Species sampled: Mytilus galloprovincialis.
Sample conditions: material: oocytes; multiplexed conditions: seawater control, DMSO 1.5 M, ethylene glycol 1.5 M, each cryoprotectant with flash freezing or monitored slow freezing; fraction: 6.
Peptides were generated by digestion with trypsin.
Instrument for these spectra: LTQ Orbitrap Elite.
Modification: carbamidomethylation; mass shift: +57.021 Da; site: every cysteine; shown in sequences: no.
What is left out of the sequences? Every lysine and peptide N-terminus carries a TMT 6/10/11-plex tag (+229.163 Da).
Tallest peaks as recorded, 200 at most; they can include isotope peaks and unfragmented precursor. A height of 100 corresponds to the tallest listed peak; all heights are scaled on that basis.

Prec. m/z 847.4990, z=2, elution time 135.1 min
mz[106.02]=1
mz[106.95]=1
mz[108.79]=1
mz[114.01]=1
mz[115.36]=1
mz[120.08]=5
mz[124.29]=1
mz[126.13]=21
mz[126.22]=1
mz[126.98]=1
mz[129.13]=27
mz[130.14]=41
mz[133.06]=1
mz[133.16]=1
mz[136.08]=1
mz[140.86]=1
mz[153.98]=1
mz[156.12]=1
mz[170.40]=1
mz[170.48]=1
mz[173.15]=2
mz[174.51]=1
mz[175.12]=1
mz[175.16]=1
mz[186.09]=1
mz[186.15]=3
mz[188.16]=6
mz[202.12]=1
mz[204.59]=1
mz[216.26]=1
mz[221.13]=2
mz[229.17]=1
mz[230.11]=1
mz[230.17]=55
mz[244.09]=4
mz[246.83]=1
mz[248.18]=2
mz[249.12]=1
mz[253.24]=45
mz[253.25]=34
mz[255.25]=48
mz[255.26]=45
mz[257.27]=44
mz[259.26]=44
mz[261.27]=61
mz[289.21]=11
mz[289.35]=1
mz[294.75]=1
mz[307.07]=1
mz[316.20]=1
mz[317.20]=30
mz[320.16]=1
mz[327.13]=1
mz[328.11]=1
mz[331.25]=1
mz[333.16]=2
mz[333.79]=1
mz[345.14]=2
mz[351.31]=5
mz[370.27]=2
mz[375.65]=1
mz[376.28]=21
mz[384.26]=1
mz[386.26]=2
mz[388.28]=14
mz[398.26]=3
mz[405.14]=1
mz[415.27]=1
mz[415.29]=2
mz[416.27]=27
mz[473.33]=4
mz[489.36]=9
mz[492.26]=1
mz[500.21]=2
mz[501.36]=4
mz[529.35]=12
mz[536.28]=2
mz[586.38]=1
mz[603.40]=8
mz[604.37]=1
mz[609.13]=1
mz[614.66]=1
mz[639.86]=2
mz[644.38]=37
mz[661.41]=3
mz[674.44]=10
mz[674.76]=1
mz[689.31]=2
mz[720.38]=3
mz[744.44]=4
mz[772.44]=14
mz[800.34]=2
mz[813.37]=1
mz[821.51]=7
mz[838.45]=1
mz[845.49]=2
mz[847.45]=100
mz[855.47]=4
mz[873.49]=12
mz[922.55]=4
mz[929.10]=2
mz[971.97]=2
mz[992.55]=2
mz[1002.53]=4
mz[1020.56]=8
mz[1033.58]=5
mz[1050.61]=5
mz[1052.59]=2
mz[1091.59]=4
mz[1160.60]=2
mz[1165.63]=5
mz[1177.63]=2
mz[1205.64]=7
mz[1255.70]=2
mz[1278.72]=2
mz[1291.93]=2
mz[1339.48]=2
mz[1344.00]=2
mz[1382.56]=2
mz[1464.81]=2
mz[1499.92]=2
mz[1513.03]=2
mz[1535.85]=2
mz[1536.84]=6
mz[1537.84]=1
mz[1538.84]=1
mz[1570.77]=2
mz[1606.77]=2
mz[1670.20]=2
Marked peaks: 376.28 y1 +K, 489.36 y2 +I, 603.40 y3 +N, 674.44 y4 +A, 821.51 y5 +F, 922.55 y6 +T, 1050.61 y7 +Q, 1165.63 y8 +D, 1278.72 y9 +I, 317.20 b1 +S, 416.27 b2 +V, 529.35 b3 +I, 644.38 b4 +D, 772.44 b5 +Q, 873.49 b6 +T, 1020.56 b7 +F, 1091.59 b8 +A, 1205.64 b9 +N, 586.38 y3-NH3, 1033.58 y7-NH3, 398.26 b2-H2O, 855.47 b6-H2O, 289.21 a1, 388.28 a2, 501.36 a3, 744.44 a5, 845.49 a6, 1177.63 a9, 320.16 internal TFA, 327.13 internal DQT-H2O, 333.16 internal FAN, 345.14 internal DQT, 120.08 immonium F, 230.17 tag ion, 126.13 reporter, 129.13 reporter, 130.14 reporter
Interpretation: SVIDQTFANIK
Assignment confidence: 99%
Modified residues: only the fixed ones
Calculated monoisotopic mass: 1692.9816 Da
Mass error: +1.1 ppm
Matched intensity: 43%
Bond coverage: 10 of 10
Precursor neutral mass: 1692.983 Da
Order taken from the database: none